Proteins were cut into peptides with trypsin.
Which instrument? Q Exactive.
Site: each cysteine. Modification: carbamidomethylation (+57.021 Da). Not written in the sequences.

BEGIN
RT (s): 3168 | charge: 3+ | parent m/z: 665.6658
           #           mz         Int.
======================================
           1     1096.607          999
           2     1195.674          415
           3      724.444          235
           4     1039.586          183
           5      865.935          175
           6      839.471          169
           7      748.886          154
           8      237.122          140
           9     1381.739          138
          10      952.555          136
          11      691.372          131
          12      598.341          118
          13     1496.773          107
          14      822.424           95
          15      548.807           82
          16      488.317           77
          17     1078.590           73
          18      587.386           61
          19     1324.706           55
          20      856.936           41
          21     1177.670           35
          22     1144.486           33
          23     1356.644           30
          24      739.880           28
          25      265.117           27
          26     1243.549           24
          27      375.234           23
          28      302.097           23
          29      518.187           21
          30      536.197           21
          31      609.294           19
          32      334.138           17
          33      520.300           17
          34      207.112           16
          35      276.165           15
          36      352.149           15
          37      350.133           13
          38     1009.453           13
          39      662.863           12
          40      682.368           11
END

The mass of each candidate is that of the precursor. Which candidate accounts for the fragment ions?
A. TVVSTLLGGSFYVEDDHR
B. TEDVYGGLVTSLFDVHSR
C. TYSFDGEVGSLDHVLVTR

Pick C, TYSFDGEVGSLDHVLVTR. Count the b and y ions that match: 1 for A, 0 for B and 23 for C.

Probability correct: 0.99
Assigned peaks: 276.165 y_2 +TR, 375.234 y_3 +V, 488.317 y_4 +L, 587.386 y_5 +V, 724.444 y_6 +H, 839.471 y_7 +D, 952.555 y_8 +L, 1039.586 y_9 +S, 520.300 y_9++, 1096.607 y_10 +G, 548.807 y_10++, 1195.674 y_11 +V, 598.341 y_11++, 1324.706 y_12 +E, 662.863 y_12++, 1381.739 y_13 +G, 691.372 y_13++, 1496.773 y_14 +D, 748.886 y_14++, 822.424 y_15++ +F, 865.935 y_16++ +S, 265.117 b_2 +TY, 352.149 b_3 +S, 1078.590 y_10-H2O, 1177.670 y_11-H2O, 682.368 y_13-H2O++, 739.880 y_14-H2O++, 856.936 y_16-H2O++, 334.138 b_3-H2O, 237.122 a_2, 302.097 DGE internal, 350.133 SFD internal